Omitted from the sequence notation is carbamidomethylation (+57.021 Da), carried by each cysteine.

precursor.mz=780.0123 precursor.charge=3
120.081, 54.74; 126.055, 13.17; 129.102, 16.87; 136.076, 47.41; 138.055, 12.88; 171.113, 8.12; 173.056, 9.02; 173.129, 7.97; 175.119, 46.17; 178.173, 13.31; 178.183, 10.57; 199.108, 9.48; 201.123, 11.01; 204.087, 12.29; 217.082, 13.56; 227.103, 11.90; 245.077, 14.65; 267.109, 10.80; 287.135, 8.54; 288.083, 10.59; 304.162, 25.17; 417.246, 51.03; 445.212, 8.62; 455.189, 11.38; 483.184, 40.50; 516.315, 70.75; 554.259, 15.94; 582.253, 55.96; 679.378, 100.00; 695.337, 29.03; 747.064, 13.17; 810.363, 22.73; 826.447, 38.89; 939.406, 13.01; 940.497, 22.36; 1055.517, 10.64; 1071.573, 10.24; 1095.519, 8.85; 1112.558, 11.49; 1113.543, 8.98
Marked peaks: 175.119 -> y1 +R | 304.162 -> y2 +E | 417.246 -> y3 +I | 516.315 -> y4 +V | 679.378 -> y5 +Y | 826.447 -> y6 +F | 940.497 -> y7 +N | 1055.517 -> y8 +D | 217.082 -> b2 +TD | 483.184 -> b4 +EH | 582.253 -> b5 +V | 695.337 -> b6 +I | 810.363 -> b7 +D | 939.406 -> b8 +Q(+0.98) | 287.135 -> y2-17 | 1095.519 -> y9-17 | 455.189 -> a4 | 554.259 -> a5 | 173.056 -> internal GD | 245.077 -> internal DE | 267.109 -> internal EH | 288.083 -> internal GDD | 120.081 -> imm(F) | 136.076 -> imm(Y)
Possible peptides: {"TDEHVIDQ(+0.98)GDDGDNFYVIER": "98%"}
Calculated monoisotopic mass: 2337.0033 Da; Error: +5.0 ppm; Bonds covered: 14 of 19; Order not fixed by the main ion series: T1-D2, E3-H4, G9-G12

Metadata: The study develops StrucGP, an algorithm for interpreting site-specific N-glycan structures on intact glycopeptides from tandem mass spectra. Intact glycopeptides from mouse brain, Drosophila cells and a mixture of four standard glycoproteins were analysed, using different combinations of desalting and enrichment columns and exoglycosidase digestions (sialidase, fucosidase, hexosaminidase, galactosidase) to validate the structure assignments. Sample details: organism: Mus musculus; material: brain; treatment: sialidase. The peptides come from proteins digested with trypsin. Instrument: Orbitrap Fusion Lumos (fragmentation by HCD).